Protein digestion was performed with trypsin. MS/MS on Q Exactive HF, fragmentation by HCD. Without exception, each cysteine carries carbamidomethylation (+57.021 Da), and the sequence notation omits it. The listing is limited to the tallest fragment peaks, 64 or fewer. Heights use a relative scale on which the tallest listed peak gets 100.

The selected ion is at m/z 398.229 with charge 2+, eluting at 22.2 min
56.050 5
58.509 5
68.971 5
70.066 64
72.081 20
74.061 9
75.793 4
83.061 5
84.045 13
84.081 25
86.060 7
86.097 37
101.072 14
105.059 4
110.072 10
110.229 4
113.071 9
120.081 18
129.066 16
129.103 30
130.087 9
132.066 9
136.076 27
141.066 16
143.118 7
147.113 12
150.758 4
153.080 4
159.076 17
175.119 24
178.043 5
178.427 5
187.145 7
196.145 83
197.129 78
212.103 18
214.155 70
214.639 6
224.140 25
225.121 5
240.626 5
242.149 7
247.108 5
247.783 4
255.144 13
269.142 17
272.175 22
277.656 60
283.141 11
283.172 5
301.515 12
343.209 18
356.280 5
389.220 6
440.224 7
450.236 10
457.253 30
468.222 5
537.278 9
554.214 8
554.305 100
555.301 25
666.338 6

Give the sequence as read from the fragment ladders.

The neutral mass is 794.443 Da for the 2+ precursor at m/z 398.229.

y ladder, read from the C-terminal end, beginning with water plus a proton (19.018):
y1 175.119: +156.101 = R
y2 272.175: +97.056 = P
y3 343.209: +71.034 = A
y4 457.253: +114.044 = N
y5 554.305: +97.052 = P
Remaining mass between the last y ion and MH+: 241.15 = a gap (could be L/I + Q, in either order)

Putting the steps together: [gap 241.15]PNAPR. This is not a full sequence.

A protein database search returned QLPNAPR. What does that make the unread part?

241.15 Da is QL, whose residues add up to 241.143.
Its calculated mass is 794.440 Da, and the precursor gives 794.443.

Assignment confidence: high
Matched peaks: 554.305 y5; 214.155 a2; 70.066 immonium P; 277.656 y5++; 86.097 immonium L/I; 457.253 y4; 224.140 b2-H2O; 175.119 y1; 272.175 y2; 212.103 PN internal; 343.209 y3; 269.142 y5-NH3++; 101.072 a1; 255.144 y2-NH3; 84.045 immonium Q-NH3; 283.141 PNA internal; 537.278 y5-NH3; 242.149 b2; 440.224 y4-NH3; 389.220 parent-H2O++; 225.121 b2-NH3